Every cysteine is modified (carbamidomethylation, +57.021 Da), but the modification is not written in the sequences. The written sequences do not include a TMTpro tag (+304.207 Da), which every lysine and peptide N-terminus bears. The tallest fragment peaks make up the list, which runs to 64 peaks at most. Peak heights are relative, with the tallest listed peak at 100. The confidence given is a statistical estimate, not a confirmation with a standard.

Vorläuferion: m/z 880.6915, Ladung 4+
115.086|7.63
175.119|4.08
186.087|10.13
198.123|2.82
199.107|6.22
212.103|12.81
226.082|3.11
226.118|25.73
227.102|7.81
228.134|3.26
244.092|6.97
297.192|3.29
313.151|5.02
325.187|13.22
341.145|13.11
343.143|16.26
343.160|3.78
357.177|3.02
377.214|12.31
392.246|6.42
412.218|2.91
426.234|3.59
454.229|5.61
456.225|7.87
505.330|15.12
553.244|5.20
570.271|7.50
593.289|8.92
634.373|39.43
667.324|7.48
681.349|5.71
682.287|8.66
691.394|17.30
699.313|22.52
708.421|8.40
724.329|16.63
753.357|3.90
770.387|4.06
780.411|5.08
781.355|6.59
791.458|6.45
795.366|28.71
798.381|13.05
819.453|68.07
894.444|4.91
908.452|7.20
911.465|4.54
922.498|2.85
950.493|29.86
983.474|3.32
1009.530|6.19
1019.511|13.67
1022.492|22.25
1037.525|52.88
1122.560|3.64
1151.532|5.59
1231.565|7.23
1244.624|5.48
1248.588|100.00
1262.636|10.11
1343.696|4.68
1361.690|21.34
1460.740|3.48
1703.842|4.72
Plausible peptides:
* SLEGQMSPQVPNMLNEVIPENLAMTDTTR 99%
Modified residues: only the fixed ones
Chemical formula: C142[13C]7H248N38[15N]2O51S3
Monoisotopic mass: 3518.7380 Da
Error: -0.3 ppm
Bond coverage: 19 of 28
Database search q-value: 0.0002
Protein match: Reticulon-3 (Rtn3, Q6RJR6)
Taxon: Rattus norvegicus
Peak annotations: [(175.119, "y1"), (186.087, "internal GQ"), (198.123, "internal PQ-CO"), (199.107, "internal PE-CO"), (212.103, "internal PN"), (226.082, "internal NE-H2O"), (226.118, "internal PQ"), (227.102, "internal PE"), (228.134, "internal QV"), (244.092, "internal NE"), (313.151, "internal SPQ"), (325.187, "internal PQV"), (341.145, "internal PEN"), (343.143, "internal PNM"), (343.160, "internal NEV"), (357.177, "internal LNE"), (377.214, "y3"), (392.246, "b1"), (412.218, "internal SPQV"), (454.229, "internal IPEN"), (456.225, "internal PNML"), (505.330, "b2"), (570.271, "internal PNMLN"), (593.289, "y5"), (634.373, "b3"), (667.324, "internal PQVPNM"), (691.394, "b4"), (699.313, "internal PNMLNE"), (724.329, "y6"), (791.458, "a5"), (795.366, "y7"), (819.453, "b5"), (908.452, "y8"), (922.498, "a6"), (950.493, "b6"), (1009.530, "a7"), (1019.511, "b7-H2O"), (1022.492, "y9"), (1037.525, "b7"), (1151.532, "y10"), (1231.565, "y11-NH3"), (1244.624, "b9-H2O"), (1248.588, "y11"), (1262.636, "b9"), (1343.696, "b10-H2O"), (1460.740, "y13"), (1703.842, "b13")]

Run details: The sample was obtained from Rattus norvegicus. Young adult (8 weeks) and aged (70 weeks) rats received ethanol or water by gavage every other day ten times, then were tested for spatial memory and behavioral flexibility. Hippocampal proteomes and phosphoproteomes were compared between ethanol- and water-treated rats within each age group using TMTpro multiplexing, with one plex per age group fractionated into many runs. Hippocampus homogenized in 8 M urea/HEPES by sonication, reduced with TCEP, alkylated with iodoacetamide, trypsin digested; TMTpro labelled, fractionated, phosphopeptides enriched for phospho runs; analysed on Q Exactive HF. Recorded for this sample: material: hippocampus; time: young adult (8 weeks old at start); tmt mix: ethanol gavage and water gavage rats; fraction: 23. Cleaved with trypsin. Note that the instrument was Q Exactive HF.